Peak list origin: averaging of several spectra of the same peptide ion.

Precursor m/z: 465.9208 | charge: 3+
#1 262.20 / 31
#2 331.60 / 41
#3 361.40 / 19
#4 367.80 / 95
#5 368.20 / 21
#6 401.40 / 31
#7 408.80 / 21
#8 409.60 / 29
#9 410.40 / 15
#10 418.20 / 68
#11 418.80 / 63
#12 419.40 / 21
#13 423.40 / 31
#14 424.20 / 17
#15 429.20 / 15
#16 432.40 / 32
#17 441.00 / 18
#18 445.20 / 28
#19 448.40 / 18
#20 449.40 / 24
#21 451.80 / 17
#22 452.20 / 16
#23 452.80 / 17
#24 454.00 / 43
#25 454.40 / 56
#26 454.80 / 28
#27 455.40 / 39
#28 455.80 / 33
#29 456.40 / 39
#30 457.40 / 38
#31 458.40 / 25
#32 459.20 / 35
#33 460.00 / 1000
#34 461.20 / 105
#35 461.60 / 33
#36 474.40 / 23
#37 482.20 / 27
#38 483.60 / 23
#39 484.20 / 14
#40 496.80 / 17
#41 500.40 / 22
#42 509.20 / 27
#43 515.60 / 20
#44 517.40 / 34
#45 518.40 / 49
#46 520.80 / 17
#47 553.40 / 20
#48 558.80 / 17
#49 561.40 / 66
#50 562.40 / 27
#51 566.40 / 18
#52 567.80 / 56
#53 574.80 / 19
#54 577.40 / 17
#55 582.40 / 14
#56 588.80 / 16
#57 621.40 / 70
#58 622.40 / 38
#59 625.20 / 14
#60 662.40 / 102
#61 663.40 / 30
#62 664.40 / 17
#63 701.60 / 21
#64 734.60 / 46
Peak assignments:
262.20  y2
432.40  y4
561.40  y5
662.40  y6
621.40  b6
367.80  b7^2
518.40  b10^2
460.00  parent-18^3
562.40  y5 13C
622.40  b6 13C
663.40  y6 13C
Possible sequences:
* HLAELGLTEAVDK - 99%
Mods: none
Calculated monoisotopic mass: 1394.7405 Da
Share of listed intensity explained: 51%
Cleavages seen: 6 of 12
Order taken from the database: H1-G6, D12-K13

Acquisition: The sample comes from Danio rerio. Fragmentation method: CID. Fragment m/z values are accurate only to about 0.5.